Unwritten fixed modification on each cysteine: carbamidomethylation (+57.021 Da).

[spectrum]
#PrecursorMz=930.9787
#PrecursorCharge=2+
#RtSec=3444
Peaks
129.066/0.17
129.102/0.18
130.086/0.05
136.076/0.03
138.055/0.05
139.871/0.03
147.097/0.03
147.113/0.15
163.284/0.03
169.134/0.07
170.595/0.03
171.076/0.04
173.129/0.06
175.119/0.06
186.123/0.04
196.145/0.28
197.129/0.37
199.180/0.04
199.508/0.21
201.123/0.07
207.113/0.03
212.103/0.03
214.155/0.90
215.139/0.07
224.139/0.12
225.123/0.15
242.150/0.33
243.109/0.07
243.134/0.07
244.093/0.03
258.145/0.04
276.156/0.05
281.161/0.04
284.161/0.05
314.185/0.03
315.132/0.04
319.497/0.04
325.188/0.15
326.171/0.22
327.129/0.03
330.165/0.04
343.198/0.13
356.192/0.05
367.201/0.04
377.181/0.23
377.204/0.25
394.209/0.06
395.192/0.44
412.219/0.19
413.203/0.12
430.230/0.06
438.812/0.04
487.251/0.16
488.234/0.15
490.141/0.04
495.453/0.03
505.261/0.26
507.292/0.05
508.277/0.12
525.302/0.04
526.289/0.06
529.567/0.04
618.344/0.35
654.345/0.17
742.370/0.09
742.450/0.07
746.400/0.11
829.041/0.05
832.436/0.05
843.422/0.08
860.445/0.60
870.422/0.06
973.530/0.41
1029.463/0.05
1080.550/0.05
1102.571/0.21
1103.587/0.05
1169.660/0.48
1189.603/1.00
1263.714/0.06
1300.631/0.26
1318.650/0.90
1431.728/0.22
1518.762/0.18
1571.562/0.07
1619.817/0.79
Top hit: QITSLESEINQLQTEK (prob. 99%)
PTMs: none | Formula: C78H133N21O31 | Theoretical neutral mass: 1859.9476 Da | Precursor mass error: -2.6 ppm | Explained intensity: 74% | Bonds covered: 14 of 15 | Protein: Dynactin subunit 1 (A0A3Q0KPL2) | Measured neutral mass: 1859.943 Da | Stretches of unproven order: Q1-I2
Fragment ions: y10 at 1189.60; y11 at 1318.65; a2 at 214.16; y14 at 1619.82; y7 at 860.45; y8 at 973.53; IT-H2O internal at 197.13; y5 at 618.34; b2 at 242.15; y4 at 505.26; y11-H2O at 1300.63; y3 at 377.20; y12 at 1431.73; b3-NH3 at 326.17; y9 at 1102.57; b4-H2O at 412.22; y13 at 1518.76; y1-H2O at 129.10; b6-H2O at 654.35; y4-H2O at 487.25; b2-NH3 at 225.12; b3-H2O at 325.19; y1 at 147.11; y4-NH3 at 488.23; b3 at 343.20; b2-H2O at 224.14; b4-NH3 at 413.20; y6 at 746.40; b7-NH3 at 742.37; y7-NH3 at 843.42; NQ internal at 243.11; SL internal at 201.12; IT internal at 215.14; LE internal at 243.13; b8-H2O at 870.42; SL-CO internal at 173.13; b5-NH3 at 526.29; b4 at 430.23; y1-NH3 at 130.09; INQ internal at 356.19; y2 at 276.16; y2-H2O at 258.15; b5-H2O at 525.30; SLE internal at 330.17

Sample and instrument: Organism of origin: Schistosoma mansoni. Sample conditions: material: esophageal fragment; time: adult, 45 days after mouse infection. Proteins were subjected to digestion with trypsin.